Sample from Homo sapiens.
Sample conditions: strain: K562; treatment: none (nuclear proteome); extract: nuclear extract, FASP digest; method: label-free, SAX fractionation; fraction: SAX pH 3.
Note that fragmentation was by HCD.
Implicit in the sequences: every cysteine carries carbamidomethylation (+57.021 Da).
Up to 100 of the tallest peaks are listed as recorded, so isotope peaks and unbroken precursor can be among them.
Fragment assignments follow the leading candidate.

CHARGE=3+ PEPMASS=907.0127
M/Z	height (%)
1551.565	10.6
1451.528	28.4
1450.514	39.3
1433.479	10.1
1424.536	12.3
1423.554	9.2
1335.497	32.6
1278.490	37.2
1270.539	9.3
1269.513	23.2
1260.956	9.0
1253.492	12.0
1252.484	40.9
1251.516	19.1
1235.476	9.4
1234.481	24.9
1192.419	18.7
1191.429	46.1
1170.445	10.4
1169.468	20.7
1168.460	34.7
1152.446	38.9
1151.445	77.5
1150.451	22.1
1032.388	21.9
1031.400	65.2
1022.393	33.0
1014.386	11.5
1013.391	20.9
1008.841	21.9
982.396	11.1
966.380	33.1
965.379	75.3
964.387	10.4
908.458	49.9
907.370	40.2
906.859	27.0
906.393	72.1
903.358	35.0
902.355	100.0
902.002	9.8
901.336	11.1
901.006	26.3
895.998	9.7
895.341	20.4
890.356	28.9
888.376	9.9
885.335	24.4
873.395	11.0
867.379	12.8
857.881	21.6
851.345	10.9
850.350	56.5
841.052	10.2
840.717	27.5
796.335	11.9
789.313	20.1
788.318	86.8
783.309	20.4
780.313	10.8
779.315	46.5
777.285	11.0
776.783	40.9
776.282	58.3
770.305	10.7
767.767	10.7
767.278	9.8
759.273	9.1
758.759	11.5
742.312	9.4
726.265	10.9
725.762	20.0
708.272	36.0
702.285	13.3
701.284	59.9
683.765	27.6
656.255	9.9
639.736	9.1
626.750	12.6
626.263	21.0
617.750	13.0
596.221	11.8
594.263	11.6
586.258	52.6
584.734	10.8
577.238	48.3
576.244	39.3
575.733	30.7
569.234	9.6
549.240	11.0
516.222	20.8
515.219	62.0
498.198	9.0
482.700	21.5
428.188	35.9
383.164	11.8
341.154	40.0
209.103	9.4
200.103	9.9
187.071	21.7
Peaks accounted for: 341.154 (y3 +HAN), 428.188 (y4 +S), 515.219 (y5 +S), 586.258 (y6 +A), 701.284 (y7 +D), 788.318 (y8 +S), 902.355 (y9 +N), 1031.400 (y10 +E), 1191.429 (y11 +C), 596.221 (y11(2+)), 639.736 (y12(2+) +S), 1335.497 (y13 +G), 1450.514 (y14 +N(deam)), 725.762 (y14(2+)), 1551.565 (y15 +T), 776.282 (y15(2+)), 200.103 (b2 +QA), 594.263 (b6), 796.335 (b8 +MA), 867.379 (b9 +A), 982.396 (b10 +D), 1168.460 (b12 +GE), 584.734 (b12(2+)), 1269.513 (b13 +T), 187.071 (y2-NH3), 498.198 (y5-NH3), 569.234 (y6-NH3), 770.305 (y8-H2O), 885.335 (y9-NH3), 1013.391 (y10-H2O), 1433.479 (y14-NH3), 767.278 (y15-H2O(2+)), 767.767 (y15-NH3(2+)), 576.244 (b6-H2O), 577.238 (b6-NH3), 708.272 (b7-NH3), 779.315 (b8-NH3), 850.350 (b9-NH3), 964.387 (b10-H2O), 965.379 (b10-NH3), 482.700 (b10-H2O(2+)), 1022.393 (b11-NH3), 1150.451 (b12-H2O), 1151.445 (b12-NH3), 575.733 (b12-H2O(2+)), 1251.516 (b13-H2O), 1252.484 (b13-NH3), 626.263 (b13-H2O(2+)), 626.750 (b13-NH3(2+)), 683.765 (b14-H2O(2+)), 1423.554 (b15-H2O), 1424.536 (b15-NH3), 901.006 (precursor-H2O(3+)), 209.103 (internal-AH), 383.164 (internal-ASSH), 516.222 (y5 13C), 702.285 (y7 13C), 726.265 (y14(2+) 13C), 776.783 (y15(2+) 13C), 777.285 (y15(2+) 13C2), 780.313 (b8-NH3 13C), 901.336 (precursor-H2O(3+) 13C), 903.358 (y9 13C), 966.380 (b10-NH3 13C), 1014.386 (y10-H2O 13C), 1152.446 (b12-NH3 13C), 1169.468 (b12 13C), 1253.492 (b13-NH3 13C), 1451.528 (y14 13C)
First choice: QAGEAHMAADGETN(deam)GSCENSDASSHAN - 99%
Molecular formula: C102H155N35O49S2
Intensity explained: 76%
Backbone bonds with an ion: 18 of 26
Observed mass: 2718.016 Da